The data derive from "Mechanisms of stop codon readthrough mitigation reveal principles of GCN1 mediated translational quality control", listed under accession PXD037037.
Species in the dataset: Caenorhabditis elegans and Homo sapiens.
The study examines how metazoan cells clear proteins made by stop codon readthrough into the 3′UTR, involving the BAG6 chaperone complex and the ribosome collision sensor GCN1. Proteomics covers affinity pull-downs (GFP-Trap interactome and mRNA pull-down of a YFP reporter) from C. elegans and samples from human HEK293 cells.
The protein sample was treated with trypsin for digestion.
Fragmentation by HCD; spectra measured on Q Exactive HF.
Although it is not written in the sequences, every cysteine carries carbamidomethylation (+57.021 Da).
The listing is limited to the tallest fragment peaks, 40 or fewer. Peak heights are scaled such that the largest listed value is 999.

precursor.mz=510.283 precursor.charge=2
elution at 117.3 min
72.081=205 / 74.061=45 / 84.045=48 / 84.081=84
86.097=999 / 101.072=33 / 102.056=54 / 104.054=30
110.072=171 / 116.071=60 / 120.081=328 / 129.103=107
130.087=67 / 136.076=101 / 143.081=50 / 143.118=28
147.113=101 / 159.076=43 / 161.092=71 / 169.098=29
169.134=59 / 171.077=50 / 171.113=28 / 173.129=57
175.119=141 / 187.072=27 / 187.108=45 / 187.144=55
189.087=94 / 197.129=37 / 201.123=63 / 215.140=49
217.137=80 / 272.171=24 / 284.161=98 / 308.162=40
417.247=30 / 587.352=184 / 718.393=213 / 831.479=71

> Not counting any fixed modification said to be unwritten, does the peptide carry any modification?
No reportable modification.

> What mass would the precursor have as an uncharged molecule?
1018.551 Da, the result of (m/z minus 1.00728) times 2.

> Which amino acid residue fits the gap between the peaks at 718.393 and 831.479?
Peak-to-peak difference 113.086; matches leucine or isoleucine (L/I), residue mass 113.084.

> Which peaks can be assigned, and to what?
T immonium 74.061; E-H2O immonium 84.045; L/I immonium 86.097; E immonium 102.056; M immonium 104.054; internal GL-CO 143.118; a2 161.092; b2-H2O 171.077; internal GL 171.113; y1 175.119; internal TI-CO 187.144; b2 189.087; internal TI-H2O 197.129; internal TI 215.140; b3-H2O 284.161; y3 417.247; y5 587.352; y6 718.393; y7 831.479

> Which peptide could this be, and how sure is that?
1) STIMGLLER (prob. 99%)

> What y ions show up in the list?
y1, y3, y5, y6 and y7.

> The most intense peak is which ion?
Assignment for m/z 86.097: L/I immonium, i.e. the immonium ion of leucine or isoleucine.

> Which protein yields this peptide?
ABC-type xenobiotic transporter (pgp-2, A0A0K3AQN5, Caenorhabditis elegans), residues 1094 to 1102.

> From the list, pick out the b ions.
b2.